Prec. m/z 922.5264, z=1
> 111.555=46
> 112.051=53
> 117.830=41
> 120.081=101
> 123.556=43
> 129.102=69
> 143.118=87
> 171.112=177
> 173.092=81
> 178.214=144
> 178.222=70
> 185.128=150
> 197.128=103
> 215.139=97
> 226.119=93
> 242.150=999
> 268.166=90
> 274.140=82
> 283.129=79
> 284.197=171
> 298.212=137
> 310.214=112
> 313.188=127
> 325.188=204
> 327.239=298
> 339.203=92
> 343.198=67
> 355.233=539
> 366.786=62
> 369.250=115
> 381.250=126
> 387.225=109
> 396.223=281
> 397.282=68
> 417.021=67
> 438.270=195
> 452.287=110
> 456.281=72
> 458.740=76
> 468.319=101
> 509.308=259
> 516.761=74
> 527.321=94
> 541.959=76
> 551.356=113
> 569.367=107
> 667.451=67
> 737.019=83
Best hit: AVAILTATY [0.99]
PTMs: none; Chemical formula: C43H71N9O13; Calculated mass: 921.5171 Da; Share of listed intensity explained: 46%; From protein: Mineralization regulator ANKH (ANKH, Q9HCJ1); Observed mass: 921.519 Da
What each peak is:
283.129	y2
171.112	b2
242.150	b3
355.233	b4
468.319	b5
569.367	b6
551.356	b6-H2O
143.118	a2
327.239	a4
274.140	internal TAT
284.197	internal VAI
298.212	internal AIL
387.225	internal LTAT
397.282	internal VAIL

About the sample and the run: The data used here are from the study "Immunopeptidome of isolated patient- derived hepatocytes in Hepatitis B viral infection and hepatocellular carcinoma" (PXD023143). The sample comes from Homo sapiens. The sample: extract: HLA-I bound peptides (immunoprecipitation). The peptides were analyzed without enzymatic digestion. Instrument: Orbitrap Fusion Lumos (fragmentation by HCD).